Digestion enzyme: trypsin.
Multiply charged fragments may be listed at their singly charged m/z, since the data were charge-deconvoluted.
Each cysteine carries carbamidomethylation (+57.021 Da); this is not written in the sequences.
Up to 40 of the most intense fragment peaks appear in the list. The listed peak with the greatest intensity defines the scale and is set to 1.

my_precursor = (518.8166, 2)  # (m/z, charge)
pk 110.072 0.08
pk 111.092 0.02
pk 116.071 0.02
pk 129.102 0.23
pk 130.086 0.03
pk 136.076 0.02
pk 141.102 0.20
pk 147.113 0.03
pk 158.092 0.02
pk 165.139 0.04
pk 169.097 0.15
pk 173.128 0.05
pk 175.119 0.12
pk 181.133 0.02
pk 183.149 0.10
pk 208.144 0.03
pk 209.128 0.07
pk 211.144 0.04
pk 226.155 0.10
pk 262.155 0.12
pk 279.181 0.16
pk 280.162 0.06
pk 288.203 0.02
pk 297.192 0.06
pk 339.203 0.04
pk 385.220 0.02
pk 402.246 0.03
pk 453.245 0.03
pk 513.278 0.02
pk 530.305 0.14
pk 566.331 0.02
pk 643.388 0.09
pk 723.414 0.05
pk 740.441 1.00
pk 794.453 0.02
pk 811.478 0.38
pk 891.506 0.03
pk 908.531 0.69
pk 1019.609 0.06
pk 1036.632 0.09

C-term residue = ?
Arginine, written R.

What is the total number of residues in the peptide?
Its length is 9 residues.

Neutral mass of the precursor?
1035.619 Da, calculated as (m/z − 1.00728) × 2.

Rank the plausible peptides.
KPAPIQNIR - 99%

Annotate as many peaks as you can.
{"141.102": "internal PA-CO", "158.092": "y1-NH3", "169.097": "internal PA", "175.119": "y1", "183.149": "internal PI-CO", "208.144": "b2-H2O", "209.128": "b2-NH3", "211.144": "internal PI", "226.155": "b2", "279.181": "b3-H2O", "280.162": "b3-NH3", "288.203": "y2", "297.192": "b3", "339.203": "internal PIQ", "385.220": "y3-NH3", "402.246": "y3", "453.245": "internal PIQN", "513.278": "y4-NH3", "530.305": "y4", "566.331": "internal PIQNI", "643.388": "y5", "723.414": "y6-NH3", "740.441": "y6", "794.453": "y7-NH3", "811.478": "y7", "891.506": "y8-NH3", "908.531": "y8", "1036.632": "prec"}

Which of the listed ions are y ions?
y1, y2, y3, y4, y5, y6, y7 and y8.

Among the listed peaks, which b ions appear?
b2 and b3.

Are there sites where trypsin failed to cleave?
None present.

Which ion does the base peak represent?
m/z 740.441 corresponds to y6, i.e. the last 6 residues (PIQNIR), charge 1+.